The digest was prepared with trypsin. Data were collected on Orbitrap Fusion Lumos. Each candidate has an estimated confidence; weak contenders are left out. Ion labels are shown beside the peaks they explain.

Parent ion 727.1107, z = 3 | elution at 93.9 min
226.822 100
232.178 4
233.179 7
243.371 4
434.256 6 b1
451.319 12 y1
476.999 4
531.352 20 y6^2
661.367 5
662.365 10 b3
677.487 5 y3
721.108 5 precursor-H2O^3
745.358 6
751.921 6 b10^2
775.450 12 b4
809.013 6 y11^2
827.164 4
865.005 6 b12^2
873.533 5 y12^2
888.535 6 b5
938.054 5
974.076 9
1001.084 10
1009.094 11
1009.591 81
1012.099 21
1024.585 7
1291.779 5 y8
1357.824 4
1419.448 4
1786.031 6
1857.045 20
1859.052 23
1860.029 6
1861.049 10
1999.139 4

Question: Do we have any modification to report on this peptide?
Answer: Yes, modified as follows: a TMTpro tag on the N-terminus and a TMTpro tag on K13.

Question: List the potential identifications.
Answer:
1. [TMTpro]-EEVLLTEIRDLLK[TMTpro] (confidence 99%)

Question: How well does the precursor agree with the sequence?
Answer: We calculate m/z 727.1113, so the error is -0.8 ppm.

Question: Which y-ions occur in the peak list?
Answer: y1, y3, y6, y8, y11 and y12.

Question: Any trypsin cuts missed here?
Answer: The chain stayed uncut after R9, which makes 1.

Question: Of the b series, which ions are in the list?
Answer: b1, b3, b4, b5, b10 and b12.